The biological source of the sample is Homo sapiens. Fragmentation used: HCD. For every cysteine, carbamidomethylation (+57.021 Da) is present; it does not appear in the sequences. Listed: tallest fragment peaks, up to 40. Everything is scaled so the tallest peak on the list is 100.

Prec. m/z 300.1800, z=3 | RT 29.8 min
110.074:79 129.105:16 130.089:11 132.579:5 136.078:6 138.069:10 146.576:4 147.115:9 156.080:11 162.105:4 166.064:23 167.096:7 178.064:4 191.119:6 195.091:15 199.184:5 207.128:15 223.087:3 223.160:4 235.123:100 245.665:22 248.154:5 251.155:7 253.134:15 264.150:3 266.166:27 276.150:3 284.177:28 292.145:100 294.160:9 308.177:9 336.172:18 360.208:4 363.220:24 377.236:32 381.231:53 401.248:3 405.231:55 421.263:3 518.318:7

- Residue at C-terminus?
  K, that is, lysine.

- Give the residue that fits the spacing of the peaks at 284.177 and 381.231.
  For a gap of 97.054, the match is proline (P), with residue mass 97.053.

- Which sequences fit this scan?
  PGHLLPHK
Posterior probability: 99%

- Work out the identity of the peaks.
  292.145 = b3, 235.123 = int PH, 110.074 = imm H, 405.231 = b4, 381.231 = y3, 377.236 = a4, 284.177 = y2, 266.166 = y2-H2O, 363.220 = y3-H2O, 129.105 = y1-H2O, 195.091 = int GH, 207.128 = int PH-CO, 130.089 = y1-NH3, 147.115 = y1, 308.177 = int GHL, 251.155 = int HL, 167.096 = int GH-CO, 518.318 = b5, 191.119 = y3^2, 223.160 = int HL-CO, 146.576 = b3^2, 401.248 = y7^2, 421.263 = int GHLL, 264.150 = a3

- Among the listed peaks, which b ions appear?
  b3, b4 and b5.